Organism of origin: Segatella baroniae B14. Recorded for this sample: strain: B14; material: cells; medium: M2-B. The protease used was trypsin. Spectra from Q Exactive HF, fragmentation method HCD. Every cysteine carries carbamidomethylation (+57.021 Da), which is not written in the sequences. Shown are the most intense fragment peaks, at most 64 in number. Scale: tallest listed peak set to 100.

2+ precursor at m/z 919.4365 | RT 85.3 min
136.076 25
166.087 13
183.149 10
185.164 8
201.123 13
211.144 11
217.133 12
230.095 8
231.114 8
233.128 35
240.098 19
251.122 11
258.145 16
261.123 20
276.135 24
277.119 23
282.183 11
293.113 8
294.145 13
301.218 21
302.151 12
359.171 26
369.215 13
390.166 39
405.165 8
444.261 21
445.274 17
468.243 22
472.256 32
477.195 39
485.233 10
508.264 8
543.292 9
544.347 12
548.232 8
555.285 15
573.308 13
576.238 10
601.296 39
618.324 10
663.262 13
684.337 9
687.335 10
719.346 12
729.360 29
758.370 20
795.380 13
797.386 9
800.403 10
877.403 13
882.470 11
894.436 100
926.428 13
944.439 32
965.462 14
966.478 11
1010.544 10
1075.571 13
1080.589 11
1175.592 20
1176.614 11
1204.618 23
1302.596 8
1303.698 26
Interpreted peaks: 166.087: y1 +F, 294.145: y2 +Q, 797.386: y7, 894.436: y8 +P, 965.462: y9 +A, 1175.592: y11 +PL, 576.238: b5, 663.262: b6 +S, 944.439: b9 +PLA, 1302.596: b13, 276.135: y2-H2O, 277.119: y2-NH3, 877.403: y8-NH3, 926.428: b9-H2O, 548.232: a5, 282.183: int. PLA, 302.151: int. PFG, 359.171: int. PFGG, 369.215: int. SPLA, 390.166: int. EPY, 472.256: int. PFGGI, 477.195: int. PYES, 601.296: int. PFGGIE, 687.335: int. PYESPL, 136.076: immonium Y
Top hit: GEPYESPLAPFGGIEQF - 0.99
Molecular formula: C86H120N18O27 | Theoretical neutral mass: 1836.8570 Da | Error: +0.8 ppm | Backbone bonds with an ion: 8 of 16 | Source protein: Prolyl oligopeptidase family protein (PBR_2222, D8DWZ4) | Residues: 191-207 | Species: Segatella baroniae | Order not fixed by the main ion series: G1-E5, P7-L8, F11-G13, I14-E15